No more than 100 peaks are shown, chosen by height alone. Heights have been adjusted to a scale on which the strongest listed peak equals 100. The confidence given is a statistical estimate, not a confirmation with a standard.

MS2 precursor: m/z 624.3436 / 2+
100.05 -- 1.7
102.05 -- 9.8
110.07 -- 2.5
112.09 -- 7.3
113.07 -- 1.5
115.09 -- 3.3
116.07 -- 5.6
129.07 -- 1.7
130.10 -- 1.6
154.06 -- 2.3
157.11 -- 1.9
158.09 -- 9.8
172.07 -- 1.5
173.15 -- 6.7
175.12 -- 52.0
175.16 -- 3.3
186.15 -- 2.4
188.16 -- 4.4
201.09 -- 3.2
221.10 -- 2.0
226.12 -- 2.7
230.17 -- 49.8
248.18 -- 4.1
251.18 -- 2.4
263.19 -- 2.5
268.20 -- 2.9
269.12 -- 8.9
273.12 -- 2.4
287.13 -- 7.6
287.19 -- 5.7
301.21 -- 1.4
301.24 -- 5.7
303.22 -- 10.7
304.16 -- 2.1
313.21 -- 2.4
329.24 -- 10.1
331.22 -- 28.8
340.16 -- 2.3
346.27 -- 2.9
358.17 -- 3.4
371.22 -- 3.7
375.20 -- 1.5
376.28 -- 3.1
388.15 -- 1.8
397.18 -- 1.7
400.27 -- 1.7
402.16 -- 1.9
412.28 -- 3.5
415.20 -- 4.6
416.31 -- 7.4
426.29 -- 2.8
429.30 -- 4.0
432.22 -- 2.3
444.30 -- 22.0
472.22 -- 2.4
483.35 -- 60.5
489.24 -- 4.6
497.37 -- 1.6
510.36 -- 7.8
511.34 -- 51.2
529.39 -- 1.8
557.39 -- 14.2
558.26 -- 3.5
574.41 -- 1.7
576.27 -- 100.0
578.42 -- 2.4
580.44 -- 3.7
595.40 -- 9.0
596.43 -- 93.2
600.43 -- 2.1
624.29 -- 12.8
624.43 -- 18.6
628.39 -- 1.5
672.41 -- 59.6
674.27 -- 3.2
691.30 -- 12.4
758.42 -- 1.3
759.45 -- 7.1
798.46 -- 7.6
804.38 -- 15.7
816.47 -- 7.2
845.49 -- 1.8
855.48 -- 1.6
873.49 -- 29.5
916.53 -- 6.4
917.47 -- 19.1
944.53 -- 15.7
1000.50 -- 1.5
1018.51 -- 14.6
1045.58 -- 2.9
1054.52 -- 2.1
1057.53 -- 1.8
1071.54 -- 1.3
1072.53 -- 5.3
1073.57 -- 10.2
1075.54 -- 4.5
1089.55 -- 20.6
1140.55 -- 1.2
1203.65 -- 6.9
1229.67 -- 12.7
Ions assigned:
175.12: y1 +R
304.16: y2 +E
375.20: y3 +A
432.22: y4 +G
489.24: y5 +G
576.27: y6 +S
691.30: y7 +D
804.38: y8 +L
917.47: y9 +I
331.22: b1 +(+229.16)-T
444.30: b2 +I
557.39: b3 +L
672.41: b4 +D
759.45: b5 +S
816.47: b6 +G
873.49: b7 +G
944.53: b8 +A
1073.57: b9 +E
157.11: y1-H2O
158.09: y1-NH3
287.13: y2-NH3
358.17: y3-NH3
472.22: y5-NH3
558.26: y6-H2O
674.27: y7-NH3
426.29: b2-H2O
798.46: b6-H2O
855.48: b7-H2O
303.22: a1
416.31: a2
529.39: a3
845.49: a7
916.53: a8
1045.58: a9
129.07: internal GA
201.09: internal AE
273.12: internal SGGA
102.05: immonium E
112.09: immonium R-NH3
230.17: whole tag
Match: (+229.16)-TILDSGGAER [very strong]
Elemental formula: C49[13C]4H91N14[15N]O19; Monoisotopic mass: 1246.6720 Da; Precursor error: +0.5 ppm; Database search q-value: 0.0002

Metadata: The sample under study is from Staphylococcus aureus. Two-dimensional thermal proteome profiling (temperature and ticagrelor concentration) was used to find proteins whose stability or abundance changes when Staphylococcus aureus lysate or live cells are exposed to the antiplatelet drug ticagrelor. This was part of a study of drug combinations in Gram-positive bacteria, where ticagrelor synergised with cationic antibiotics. Cells or lysate treated with ticagrelor doses, heated across a temperature range; soluble protein collected, processed by modified SP3, trypsin-digested, TMT-labelled, analysed by shotgun LC-MS/MS on a Q Exactive Orbitrap. Sample conditions: tmt mix: ticagrelor doses and temperatures (2D thermal proteome profiling). The proteins were cleaved with trypsin. Instrument used: Q Exactive.